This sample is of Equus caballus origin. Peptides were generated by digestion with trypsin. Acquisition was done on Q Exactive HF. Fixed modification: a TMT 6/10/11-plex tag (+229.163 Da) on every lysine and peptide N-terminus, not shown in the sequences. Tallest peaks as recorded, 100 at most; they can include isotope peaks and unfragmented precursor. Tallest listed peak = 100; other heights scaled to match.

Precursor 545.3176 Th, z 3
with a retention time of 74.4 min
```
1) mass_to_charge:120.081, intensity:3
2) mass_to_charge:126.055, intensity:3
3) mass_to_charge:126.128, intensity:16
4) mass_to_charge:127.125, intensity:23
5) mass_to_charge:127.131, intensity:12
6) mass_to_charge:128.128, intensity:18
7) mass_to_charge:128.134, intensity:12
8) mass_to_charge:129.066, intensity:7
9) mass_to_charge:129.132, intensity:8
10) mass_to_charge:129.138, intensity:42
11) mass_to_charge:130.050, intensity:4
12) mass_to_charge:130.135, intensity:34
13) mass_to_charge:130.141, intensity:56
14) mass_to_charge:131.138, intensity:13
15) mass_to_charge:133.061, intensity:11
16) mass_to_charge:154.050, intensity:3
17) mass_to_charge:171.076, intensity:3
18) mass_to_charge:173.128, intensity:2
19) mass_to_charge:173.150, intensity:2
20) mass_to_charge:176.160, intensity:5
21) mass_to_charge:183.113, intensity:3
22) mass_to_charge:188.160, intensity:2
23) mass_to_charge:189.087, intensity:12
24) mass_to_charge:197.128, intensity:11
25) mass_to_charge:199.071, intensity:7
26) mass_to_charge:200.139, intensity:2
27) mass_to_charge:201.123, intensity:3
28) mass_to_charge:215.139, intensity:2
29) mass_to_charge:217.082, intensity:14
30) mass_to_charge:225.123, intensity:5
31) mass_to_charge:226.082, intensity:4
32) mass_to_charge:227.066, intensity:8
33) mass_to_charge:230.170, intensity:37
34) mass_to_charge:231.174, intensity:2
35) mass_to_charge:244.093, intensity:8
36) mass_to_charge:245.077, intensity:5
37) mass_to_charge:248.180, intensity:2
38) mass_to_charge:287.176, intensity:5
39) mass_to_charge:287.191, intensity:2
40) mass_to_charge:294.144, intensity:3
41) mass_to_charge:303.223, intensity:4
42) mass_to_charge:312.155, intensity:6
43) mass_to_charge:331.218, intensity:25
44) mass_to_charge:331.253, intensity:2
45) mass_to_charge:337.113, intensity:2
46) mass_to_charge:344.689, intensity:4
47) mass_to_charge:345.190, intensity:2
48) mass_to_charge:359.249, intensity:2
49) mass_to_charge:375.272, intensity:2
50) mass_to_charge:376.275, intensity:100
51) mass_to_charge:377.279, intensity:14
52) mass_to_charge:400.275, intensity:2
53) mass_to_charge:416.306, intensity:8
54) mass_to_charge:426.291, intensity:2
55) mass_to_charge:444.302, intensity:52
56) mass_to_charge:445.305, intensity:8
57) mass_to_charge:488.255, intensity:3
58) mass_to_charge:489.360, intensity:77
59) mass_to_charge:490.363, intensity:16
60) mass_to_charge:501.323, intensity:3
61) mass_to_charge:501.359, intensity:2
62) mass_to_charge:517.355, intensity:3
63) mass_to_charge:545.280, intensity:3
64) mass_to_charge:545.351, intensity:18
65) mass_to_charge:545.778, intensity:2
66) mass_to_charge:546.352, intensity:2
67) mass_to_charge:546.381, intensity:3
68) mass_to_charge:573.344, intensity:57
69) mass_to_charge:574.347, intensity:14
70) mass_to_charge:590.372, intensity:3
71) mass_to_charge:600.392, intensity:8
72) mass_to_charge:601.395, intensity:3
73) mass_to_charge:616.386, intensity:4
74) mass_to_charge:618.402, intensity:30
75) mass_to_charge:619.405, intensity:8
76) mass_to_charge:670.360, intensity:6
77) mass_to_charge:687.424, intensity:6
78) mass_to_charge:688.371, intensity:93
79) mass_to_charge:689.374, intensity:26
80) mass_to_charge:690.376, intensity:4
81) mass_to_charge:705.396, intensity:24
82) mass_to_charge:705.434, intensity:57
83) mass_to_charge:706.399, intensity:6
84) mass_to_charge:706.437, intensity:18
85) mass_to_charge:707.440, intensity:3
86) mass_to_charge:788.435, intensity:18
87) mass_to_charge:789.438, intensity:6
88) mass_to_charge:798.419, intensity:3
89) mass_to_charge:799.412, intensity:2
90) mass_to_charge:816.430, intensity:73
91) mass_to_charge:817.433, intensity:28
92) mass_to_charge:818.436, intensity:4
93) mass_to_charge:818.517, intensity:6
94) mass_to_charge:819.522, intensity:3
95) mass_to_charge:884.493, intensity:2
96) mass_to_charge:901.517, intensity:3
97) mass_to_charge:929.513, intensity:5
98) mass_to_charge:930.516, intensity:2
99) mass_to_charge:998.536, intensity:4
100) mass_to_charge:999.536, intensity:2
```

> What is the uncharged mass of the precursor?
Evaluating 3 × (m/z − 1.00728) gives 1632.931 Da.

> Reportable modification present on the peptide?
Negative.

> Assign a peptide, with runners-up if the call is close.
TLEDQLSELK
Conf.: secure, 99%
Could also be: none close

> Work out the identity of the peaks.
126.128 -> reporter ion, 127.125 -> reporter ion, 127.131 -> reporter ion, 128.128 -> reporter ion, 128.134 -> reporter ion, 129.132 -> reporter ion, 129.138 -> reporter ion, 130.135 -> reporter ion, 130.141 -> reporter ion, 131.138 -> reporter ion, 173.128 -> int. LS-CO, 183.113 -> int. LS-H2O, 189.087 -> int. SE-CO, 199.071 -> int. SE-H2O, 201.123 -> int. LS, 217.082 -> int. SE, 227.066 -> int. ED-H2O, 230.170 -> intact tag, 231.174 -> intact tag isotope, 244.093 -> int. DQ, 245.077 -> int. ED, 303.223 -> a1, 331.218 -> b1, 359.249 -> y1-NH3, 376.275 -> y1, 377.279 -> y1 isotope, 416.306 -> a2, 426.291 -> b2-H2O, 444.302 -> b2, 445.305 -> b2 isotope, 489.360 -> y2, 490.363 -> y2 isotope, 573.344 -> b3, 574.347 -> b3 isotope, 600.392 -> y3-H2O, 601.395 -> y3-H2O isotope, 618.402 -> y3, 619.405 -> y3 isotope, 670.360 -> b4-H2O, 687.424 -> y4-H2O, 688.371 -> b4, 689.374 -> b4 isotope, 690.376 -> b4 2nd isotope, 705.434 -> y4, 706.437 -> y4 isotope, 707.440 -> y4 2nd isotope, 788.435 -> a5, 789.438 -> a5 isotope, 798.419 -> b5-H2O, 816.430 -> b5, 817.433 -> b5 isotope, 818.436 -> b5 2nd isotope, 818.517 -> y5, 819.522 -> y5 isotope, 901.517 -> a6, 929.513 -> b6, 930.516 -> b6 isotope, 998.536 -> b7-H2O, 999.536 -> b7-H2O isotope

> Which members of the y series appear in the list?
y1, y2, y3, y4 and y5.